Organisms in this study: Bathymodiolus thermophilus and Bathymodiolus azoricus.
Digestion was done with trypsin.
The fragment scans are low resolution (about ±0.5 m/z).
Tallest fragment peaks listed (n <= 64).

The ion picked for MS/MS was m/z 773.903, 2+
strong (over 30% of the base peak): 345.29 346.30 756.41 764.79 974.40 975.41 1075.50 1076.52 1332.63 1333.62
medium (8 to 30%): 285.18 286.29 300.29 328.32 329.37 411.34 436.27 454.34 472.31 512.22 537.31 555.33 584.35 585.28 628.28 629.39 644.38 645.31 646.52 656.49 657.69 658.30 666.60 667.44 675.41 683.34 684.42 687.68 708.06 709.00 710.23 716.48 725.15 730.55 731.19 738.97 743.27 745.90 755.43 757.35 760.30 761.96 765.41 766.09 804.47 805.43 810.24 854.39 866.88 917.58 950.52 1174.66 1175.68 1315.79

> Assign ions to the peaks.
y3 +YTK: 411.34
y4 +T: 512.22
y5 +Y: 675.41
y6 +E: 804.47
y7 +L: 917.58
y8 +G: 974.40
y9 +T: 1075.50
y10 +V: 1174.66
y12 +GT: 1332.63
b5: 472.31
b8 +TGL: 743.27
b5-H2O: 454.34
b6-H2O: 555.33
b9-H2O: 854.39
p-H2O++: 764.79
y6 13C: 805.43
y8 13C: 975.41
y9 13C: 1076.52
y10 13C: 1175.68
y12 13C: 1333.62

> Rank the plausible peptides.
TIGTVTGLEYTYTK
Est. probability: 99%

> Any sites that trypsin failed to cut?
None.

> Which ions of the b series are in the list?
b5 and b8.

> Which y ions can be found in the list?
y3, y4, y5, y6, y7, y8, y9, y10 and y12.